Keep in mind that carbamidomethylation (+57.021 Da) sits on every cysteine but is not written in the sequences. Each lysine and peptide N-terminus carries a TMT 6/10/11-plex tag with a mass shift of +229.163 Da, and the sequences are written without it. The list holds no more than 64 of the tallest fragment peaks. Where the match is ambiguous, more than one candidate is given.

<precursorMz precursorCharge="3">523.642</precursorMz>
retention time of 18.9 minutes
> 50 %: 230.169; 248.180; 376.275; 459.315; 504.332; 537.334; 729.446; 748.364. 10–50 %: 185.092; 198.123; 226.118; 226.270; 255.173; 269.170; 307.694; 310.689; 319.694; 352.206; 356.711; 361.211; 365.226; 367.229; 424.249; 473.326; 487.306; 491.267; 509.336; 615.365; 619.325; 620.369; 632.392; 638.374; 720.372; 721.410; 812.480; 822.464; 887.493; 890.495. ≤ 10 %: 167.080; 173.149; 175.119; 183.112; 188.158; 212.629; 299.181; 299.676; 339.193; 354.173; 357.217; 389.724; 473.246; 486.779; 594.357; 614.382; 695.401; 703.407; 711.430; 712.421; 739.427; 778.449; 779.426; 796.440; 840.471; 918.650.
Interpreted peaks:
376.28  y1
504.33  y2
632.39  y3
729.45  y4
365.23  y4(2+)
367.23  b1
424.25  b2
212.63  b2(2+)
537.33  b3
269.17  b3(2+)
638.37  b4
319.69  b4(2+)
739.43  b5
840.47  b6
487.31  y2-NH3
614.38  y3-H2O
615.37  y3-NH3
711.43  y4-H2O
712.42  y4-NH3
356.71  y4-NH3(2+)
812.48  y5-H2O
620.37  b4-H2O
310.69  b4-H2O(2+)
721.41  b5-H2O
361.21  b5-H2O(2+)
822.46  b6-H2O
509.34  a3
198.12  int. PQ-CO
226.12  int. PQ
354.17  int. PQQ
230.17  tag ion
Candidates, best first:
  HGLTTTPQQK, 99%
PTMs: only the fixed ones
Molecular formula: C63[13C]8H119N17[15N]2O20
Calculated mass: 1567.9088 Da
Share of listed intensity explained: 62%
Protein match: FYVE, RhoGEF and PH domain-containing protein 4 (FGD4, Q96M96)
Protein's organism: Homo sapiens
Observed mass: 1567.904 Da

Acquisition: Species of origin: Homo sapiens. Sample conditions: strain: SaOS-2; material: osteosarcoma cells; tmt mix: MST4 overexpression and empty vector control, three replicates each. Digest: trypsin. Setup: Orbitrap Fusion, HCD.